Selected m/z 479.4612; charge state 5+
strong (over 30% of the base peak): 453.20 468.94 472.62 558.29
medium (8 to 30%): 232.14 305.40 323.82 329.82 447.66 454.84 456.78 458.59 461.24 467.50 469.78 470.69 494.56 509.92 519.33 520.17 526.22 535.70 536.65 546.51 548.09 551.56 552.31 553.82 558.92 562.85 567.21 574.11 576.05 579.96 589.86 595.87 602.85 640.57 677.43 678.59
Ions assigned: y_4+ (519.33), y_6+ (677.43), y_12+++ (453.20), b_5++ (305.40), b_7++ (454.84), b_9++ (576.05), b_10++ (640.57), y_10++ or y_14+++ (558.29)
Candidate: DHKIDLWELEKPVLGTDKEK
Est. probability: 98%
Other candidates: none found
Mods: none | Chemical formula: C108H173N27O34 | Intensity explained: 21% | Backbone bonds with an ion: 7 of 19 | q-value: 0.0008 | From protein: TP53-regulated inhibitor of apoptosis 1 (CGI_10010220, K1QAU6) | Protein positions: 53-72 | Protein's organism: Magallana gigas | Precursor neutral mass: 2392.270 Da

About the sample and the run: The origin of the sample is Magallana gigas. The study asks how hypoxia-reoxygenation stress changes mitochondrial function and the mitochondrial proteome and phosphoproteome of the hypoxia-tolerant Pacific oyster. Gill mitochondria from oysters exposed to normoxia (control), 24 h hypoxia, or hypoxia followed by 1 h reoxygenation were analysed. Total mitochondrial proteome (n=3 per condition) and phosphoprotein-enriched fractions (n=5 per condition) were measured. Sample conditions: material: gill mitochondria. Protein cleavage by trypsin. For these spectra the fragmentation method was CID. Low-resolution MS/MS; allow 0.5 m/z on fragment masses.